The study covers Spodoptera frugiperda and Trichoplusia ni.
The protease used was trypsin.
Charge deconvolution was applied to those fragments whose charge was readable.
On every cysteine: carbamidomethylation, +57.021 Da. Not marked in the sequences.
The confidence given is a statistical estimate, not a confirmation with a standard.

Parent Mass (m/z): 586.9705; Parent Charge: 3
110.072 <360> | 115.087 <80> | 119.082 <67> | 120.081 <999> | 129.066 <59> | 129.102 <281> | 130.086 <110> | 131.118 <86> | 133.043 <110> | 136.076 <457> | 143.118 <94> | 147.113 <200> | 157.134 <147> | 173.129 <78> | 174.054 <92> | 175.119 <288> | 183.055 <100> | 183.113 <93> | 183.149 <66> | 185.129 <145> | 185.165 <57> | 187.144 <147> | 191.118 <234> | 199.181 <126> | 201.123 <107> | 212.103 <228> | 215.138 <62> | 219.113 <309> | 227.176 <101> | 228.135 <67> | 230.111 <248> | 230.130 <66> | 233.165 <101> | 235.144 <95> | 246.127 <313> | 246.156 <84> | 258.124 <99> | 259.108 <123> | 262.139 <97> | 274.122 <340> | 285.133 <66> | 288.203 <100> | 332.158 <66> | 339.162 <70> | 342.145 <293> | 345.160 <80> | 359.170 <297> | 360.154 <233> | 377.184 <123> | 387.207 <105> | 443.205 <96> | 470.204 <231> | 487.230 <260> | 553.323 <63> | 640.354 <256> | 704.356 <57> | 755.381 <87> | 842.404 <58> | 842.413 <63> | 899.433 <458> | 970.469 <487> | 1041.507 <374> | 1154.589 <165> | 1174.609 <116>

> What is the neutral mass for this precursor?
1757.890 Da, i.e. (m/z − 1.00728) × 3.

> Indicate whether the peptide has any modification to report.
No, none to report.

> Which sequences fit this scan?
- FAICILAAGSDSGHIAR (prob. 99%)

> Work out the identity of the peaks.
175.119: y1 | 246.156: y2 | 553.323: y5 | 640.354: y6 | 755.381: y7 | 842.413: y8 | 899.433: y9 | 970.469: y10 | 1041.507: y11 | 1154.589: y12 | 219.113: b2 | 191.118: a2 | 345.160: internal AIC | 387.207: internal ICI | 110.072: H immonium | 120.081: F immonium | 133.043: C(cam) immonium